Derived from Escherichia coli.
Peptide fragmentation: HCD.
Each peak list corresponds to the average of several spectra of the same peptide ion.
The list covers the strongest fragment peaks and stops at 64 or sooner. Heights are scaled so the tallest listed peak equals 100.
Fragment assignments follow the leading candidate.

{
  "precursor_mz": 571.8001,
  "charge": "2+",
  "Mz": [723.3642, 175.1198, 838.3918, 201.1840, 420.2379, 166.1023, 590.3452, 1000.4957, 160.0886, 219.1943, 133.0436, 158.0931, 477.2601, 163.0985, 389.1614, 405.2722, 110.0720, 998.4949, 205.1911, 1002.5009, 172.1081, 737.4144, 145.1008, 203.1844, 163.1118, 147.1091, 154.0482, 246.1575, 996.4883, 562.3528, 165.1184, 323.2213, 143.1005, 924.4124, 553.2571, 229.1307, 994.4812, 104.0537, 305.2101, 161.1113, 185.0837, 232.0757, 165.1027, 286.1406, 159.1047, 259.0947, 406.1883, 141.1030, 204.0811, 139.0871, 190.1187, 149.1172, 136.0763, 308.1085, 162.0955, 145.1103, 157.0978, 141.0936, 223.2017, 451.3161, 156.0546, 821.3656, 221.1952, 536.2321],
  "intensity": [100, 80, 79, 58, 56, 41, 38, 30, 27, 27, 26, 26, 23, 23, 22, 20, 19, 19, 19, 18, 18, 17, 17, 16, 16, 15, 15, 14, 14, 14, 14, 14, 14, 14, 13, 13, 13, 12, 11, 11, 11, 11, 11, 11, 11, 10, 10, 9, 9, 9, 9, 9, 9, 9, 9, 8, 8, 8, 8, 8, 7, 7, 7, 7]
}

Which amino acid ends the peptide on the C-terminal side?
R = arginine.

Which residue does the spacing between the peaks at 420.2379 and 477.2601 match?
It works out to 57.0222, which fits glycine (G) (residue mass 57.0215).

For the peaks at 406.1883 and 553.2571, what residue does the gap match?
The separation is 147.0688, consistent with phenylalanine (F) at residue mass 147.0684.

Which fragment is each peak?
175.1198 [y1 +R] | 246.1575 [y2 +A] | 406.1883 [y3 +C[+57.0215]] | 553.2571 [y4 +F] | 723.3642 [y6 +GL] | 420.2379 [b1 +[+304.2054]-D] | 477.2601 [b2 +G] | 590.3452 [b3 +L] | 737.4144 [b4 +F] | 158.0931 [y1-NH3] | 229.1307 [y2-NH3] | 389.1614 [y3-NH3] | 536.2321 [y4-NH3] | 562.3528 [a3] | 133.0436 [immonium C(cam)] | 305.2101 [whole tag]

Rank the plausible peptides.
- [+304.2054]-DGLFC[+57.0215]AR	99%

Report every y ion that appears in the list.
y1, y2, y3, y4 and y6.